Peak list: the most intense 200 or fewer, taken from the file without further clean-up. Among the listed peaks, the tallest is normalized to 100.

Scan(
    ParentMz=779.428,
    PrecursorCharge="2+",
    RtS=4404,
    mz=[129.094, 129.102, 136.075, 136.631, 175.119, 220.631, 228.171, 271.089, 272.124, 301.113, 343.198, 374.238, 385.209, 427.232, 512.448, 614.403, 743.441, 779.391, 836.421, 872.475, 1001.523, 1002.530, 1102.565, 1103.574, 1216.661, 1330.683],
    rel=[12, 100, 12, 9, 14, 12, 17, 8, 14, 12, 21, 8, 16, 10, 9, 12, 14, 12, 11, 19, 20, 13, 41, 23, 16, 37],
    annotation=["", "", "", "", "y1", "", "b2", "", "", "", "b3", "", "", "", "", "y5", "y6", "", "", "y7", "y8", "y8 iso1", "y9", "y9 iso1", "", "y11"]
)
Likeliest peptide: VKDLTEEEVNLLR
Est. probability: 99%
Mods: none; Chemical formula: C67H116N18O24; Calculated monoisotopic mass: 1556.8410 Da; Matched intensity: 47%; Cleavages seen: 8 of 12

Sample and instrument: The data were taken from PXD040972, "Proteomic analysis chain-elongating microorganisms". Experimental condition: organism: Clostridium kluyveri-dominated enrichment culture; material: cell pellet; medium: mineral medium. The protease here was trypsin. Instrument and fragmentation method: Q Exactive, HCD.